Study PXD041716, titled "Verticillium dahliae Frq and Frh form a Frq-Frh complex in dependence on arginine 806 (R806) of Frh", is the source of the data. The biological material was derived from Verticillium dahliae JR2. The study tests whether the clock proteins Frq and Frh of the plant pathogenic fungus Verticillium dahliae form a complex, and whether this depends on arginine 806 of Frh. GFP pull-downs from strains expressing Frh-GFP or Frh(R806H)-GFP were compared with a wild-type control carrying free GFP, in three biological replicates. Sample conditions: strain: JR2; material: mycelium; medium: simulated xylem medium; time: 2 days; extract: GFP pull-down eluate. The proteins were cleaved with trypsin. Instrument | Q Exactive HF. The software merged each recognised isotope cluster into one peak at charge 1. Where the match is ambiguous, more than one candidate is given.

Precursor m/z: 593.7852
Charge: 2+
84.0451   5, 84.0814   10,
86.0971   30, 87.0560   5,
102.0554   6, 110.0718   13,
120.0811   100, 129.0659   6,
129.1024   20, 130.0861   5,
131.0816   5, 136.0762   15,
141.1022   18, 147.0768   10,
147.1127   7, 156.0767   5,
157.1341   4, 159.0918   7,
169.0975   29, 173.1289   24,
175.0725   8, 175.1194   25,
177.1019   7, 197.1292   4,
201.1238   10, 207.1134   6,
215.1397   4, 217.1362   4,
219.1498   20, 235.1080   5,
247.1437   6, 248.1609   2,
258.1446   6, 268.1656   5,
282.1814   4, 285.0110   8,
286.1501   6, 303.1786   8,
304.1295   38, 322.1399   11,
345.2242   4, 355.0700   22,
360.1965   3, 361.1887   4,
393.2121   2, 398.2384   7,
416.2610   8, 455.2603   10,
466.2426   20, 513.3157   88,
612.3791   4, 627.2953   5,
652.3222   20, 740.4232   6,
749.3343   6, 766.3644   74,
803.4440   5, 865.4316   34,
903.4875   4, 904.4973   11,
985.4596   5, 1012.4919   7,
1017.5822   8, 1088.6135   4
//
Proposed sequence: SSFVNWYQR (99%)
Calculated monoisotopic mass: 1185.5567 Da | Error: -0.7 ppm | Intensity explained: 49% | Measured neutral mass: 1185.556 Da
Labelled peaks: 84.0451 [Imm-Q-NH3], 87.0560 [Imm-N], 120.0811 [Imm-F], 136.0762 [Imm-Y], 147.0768 [a2], 159.0918 [Imm-W], 175.0725 [b2], 175.1194 [y1], 207.1134 [SF-CO internal], 219.1498 [FV-CO internal], 235.1080 [SF internal], 247.1437 [FV internal], 286.1501 [y2-NH3], 303.1786 [y2], 304.1295 [b3-H2O], 322.1399 [b3], 361.1887 [FVN internal], 466.2426 [y3], 652.3222 [y4], 749.3343 [y5-NH3], 766.3644 [y5], 865.4316 [y6]